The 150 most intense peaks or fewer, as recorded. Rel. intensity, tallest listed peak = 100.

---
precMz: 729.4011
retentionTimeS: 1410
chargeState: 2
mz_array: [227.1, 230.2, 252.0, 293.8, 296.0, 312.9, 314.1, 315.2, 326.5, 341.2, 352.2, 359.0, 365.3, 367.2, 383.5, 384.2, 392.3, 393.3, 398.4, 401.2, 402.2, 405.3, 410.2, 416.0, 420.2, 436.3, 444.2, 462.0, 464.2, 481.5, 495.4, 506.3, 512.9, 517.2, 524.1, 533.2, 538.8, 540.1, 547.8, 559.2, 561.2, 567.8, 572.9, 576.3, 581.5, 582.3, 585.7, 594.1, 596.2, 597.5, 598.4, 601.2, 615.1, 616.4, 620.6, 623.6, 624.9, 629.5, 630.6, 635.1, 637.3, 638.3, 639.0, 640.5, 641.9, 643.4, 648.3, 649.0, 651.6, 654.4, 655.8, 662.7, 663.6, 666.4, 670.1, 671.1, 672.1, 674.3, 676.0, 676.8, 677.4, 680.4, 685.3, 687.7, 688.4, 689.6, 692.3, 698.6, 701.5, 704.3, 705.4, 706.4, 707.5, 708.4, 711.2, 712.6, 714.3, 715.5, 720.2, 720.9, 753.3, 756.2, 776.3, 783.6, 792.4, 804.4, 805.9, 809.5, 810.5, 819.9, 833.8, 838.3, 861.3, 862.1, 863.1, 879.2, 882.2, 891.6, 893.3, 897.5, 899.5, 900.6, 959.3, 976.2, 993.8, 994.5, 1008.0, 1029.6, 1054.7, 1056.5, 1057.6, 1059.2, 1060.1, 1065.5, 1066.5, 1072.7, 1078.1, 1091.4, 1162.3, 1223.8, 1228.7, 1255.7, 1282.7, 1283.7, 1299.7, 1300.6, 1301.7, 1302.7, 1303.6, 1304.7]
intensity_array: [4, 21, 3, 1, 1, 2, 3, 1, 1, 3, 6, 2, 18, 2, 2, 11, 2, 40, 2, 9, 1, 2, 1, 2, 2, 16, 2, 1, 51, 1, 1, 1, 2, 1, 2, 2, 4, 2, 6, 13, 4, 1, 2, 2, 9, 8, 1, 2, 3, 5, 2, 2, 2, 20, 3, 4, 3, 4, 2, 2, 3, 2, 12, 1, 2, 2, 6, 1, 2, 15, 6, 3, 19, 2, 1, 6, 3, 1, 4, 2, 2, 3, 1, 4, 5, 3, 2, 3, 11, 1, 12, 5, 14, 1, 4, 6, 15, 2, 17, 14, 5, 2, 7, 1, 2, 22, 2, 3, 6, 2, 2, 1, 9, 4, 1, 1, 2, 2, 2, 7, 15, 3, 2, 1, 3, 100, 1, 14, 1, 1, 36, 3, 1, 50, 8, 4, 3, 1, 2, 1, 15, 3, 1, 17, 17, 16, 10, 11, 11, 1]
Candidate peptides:
- [TMT6plex]-YAPSGVGPVPER	very high
Modifications: a TMT 6/10/11-plex tag on the N-terminus | Chemical formula: C63[13C]4H105N16[15N]O19 | Monoisotopic mass: 1456.7877 Da | Precursor mass error: -0.0 ppm | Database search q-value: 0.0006 | Measured neutral mass: 1456.788 Da
Fragment ions: a1 (365.3); y3-NH3 (384.2); b1 (393.3); y3 (401.2); y3 isotope (402.2); a2 (436.3); b2 (464.2); b3 (561.2); y6-NH3 (637.3); b4 (648.3); y6 (654.4); a5 (677.4); b5 (705.4); b5 isotope (706.4); precursor-H2O 2+ (720.2); b6 (804.4); y8 (810.5); b7 (861.3); y9 (897.5); y10 (994.5); a9 (1029.6); b9 (1057.6); y11 (1065.5); y11 isotope (1066.5); a11 (1255.7); b11 (1283.7)

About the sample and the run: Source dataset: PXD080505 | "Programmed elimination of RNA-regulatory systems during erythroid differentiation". Species listed for the study: Homo sapiens and Mus musculus. The study asks how the CTLH (GID) ubiquitin ligase complex, directed by YPEL5, eliminates RNA-regulatory proteins during late erythropoiesis. These runs are the 12 basic reversed-phase fractions of one TMT-multiplexed proteomics experiment on sorted blood reticulocytes, apparently comparing mice deficient in UBE2H or MAEA (CTLH pathway components) with controls. The digestion used trypsin. Fragmentation | CID. Low-resolution MS/MS; allow 0.5 m/z on fragment masses.